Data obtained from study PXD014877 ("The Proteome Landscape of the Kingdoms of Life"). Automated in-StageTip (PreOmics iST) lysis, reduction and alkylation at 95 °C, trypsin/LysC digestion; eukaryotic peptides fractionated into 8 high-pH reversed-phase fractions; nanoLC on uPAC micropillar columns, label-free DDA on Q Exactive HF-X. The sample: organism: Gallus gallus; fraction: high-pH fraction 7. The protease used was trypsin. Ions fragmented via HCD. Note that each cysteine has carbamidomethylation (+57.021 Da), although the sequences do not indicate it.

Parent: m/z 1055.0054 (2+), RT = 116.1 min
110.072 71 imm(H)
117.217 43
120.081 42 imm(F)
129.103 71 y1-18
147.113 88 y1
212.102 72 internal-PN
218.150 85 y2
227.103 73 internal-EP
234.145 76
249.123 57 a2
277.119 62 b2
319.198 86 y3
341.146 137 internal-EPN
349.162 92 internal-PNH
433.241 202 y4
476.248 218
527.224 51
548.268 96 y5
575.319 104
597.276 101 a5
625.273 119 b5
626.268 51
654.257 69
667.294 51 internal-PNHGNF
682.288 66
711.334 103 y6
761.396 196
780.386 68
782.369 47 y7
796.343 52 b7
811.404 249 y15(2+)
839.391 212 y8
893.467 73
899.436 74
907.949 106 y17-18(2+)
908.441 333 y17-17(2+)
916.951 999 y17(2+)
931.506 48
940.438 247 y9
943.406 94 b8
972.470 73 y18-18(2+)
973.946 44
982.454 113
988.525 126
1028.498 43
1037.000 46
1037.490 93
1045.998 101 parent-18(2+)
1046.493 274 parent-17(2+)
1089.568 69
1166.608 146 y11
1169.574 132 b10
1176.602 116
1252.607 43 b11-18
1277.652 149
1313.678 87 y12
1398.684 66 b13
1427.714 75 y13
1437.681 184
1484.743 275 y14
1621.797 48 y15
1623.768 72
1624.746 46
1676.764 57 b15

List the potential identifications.
FEPNHGNFLLTGAYDNTAK (firm)

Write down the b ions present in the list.
b2, b5, b7, b8, b10, b13 and b15.

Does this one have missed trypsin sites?
Zero.

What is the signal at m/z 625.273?
m/z 625.273 is b5: the first 5 residues (FEPNH), charge 1+.

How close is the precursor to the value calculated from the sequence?
By calculation the m/z is 1055.0054, which means an error of 0.0 ppm.